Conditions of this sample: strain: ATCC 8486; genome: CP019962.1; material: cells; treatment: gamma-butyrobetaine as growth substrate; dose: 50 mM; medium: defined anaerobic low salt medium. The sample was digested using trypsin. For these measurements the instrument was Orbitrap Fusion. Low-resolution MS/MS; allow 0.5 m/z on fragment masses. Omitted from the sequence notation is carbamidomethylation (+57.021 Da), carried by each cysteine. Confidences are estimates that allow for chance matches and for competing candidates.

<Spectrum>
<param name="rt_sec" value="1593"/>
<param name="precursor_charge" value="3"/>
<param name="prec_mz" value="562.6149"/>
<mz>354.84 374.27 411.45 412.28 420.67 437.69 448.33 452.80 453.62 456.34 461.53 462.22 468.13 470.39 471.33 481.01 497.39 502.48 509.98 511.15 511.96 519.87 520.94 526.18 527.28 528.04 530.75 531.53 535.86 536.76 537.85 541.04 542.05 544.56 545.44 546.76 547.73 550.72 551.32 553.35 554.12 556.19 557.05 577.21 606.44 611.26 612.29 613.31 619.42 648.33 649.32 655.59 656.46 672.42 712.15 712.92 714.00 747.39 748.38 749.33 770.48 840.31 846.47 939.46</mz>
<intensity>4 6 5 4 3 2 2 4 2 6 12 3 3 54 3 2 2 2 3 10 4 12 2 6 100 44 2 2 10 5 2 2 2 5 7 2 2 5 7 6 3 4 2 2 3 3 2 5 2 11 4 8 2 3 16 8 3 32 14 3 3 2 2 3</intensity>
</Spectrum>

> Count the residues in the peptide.
Residues: 16.

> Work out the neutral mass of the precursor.
1684.823 Da, obtained as 3 × (m/z − 1.00728).

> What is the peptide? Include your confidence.
SHSTQANNVVAEMGLK
How sure: confident, 99%
Runners-up: none in contention

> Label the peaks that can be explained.
b9^2+ 470.39; y7 747.39; y7 iso1 748.38; b10^2+ 519.87; y6 648.33; b10-18^2+ or b10-17^2+ 511.15; y6 iso1 649.32; b15^2+ 770.48; b9 939.46; y5 577.21; b8 840.31; y8 846.47

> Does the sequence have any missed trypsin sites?
None.